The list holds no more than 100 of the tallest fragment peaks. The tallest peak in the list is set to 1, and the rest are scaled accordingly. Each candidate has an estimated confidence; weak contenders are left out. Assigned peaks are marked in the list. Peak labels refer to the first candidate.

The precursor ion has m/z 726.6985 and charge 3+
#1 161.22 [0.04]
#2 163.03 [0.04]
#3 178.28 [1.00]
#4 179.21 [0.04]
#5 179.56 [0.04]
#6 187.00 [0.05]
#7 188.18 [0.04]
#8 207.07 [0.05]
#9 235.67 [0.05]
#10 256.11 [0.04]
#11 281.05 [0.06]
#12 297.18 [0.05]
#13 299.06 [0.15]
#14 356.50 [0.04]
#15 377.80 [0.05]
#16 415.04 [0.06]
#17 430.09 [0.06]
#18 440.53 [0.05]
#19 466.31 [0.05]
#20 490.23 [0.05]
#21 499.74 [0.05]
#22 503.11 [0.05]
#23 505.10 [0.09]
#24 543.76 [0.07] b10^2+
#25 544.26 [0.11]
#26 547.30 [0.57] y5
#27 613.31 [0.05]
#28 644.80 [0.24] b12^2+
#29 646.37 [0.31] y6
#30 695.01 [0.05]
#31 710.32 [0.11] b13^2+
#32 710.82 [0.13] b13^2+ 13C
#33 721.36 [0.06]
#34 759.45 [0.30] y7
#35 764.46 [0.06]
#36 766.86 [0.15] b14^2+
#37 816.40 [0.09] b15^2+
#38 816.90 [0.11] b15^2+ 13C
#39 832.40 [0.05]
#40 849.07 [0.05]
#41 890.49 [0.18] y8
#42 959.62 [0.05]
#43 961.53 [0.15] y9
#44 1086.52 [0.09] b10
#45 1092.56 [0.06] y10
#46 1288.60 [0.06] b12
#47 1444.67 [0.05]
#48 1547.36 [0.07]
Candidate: ERQEQSLSGAMAMLVPFGAR (probable)
Mods: none
Mass error: +0.7 ppm
Matched intensity: 48%
Cleavages seen: 6 of 19
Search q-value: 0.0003
Source protein: Toxin YqcG (yqcG, P45942)
Protein's organism: Bacillus subtilis

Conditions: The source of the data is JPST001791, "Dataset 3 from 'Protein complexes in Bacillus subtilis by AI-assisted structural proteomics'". Sampled organism(s): Bacillus subtilis subsp. subtilis str. 168. In-cell crosslinking mass spectrometry with the cleavable crosslinker DSSO was used to map protein-protein interactions in Bacillus subtilis. For this dataset the soluble proteome of crosslinked cells was separated by protein size exclusion chromatography into pools, each digested, with crosslinked peptides enriched and fractionated by cation exchange and peptide size exclusion chromatography before LC-MS; results were used to validate AlphaFold-Multimer models. Sample conditions: strain: 168; material: cells, soluble proteome; treatment: in-cell crosslinking with DSSO; extract: crosslinked peptides enriched by cation exchange and size exclusion chromatography. Digestion protease: trypsin. Acquired on Orbitrap Fusion Lumos.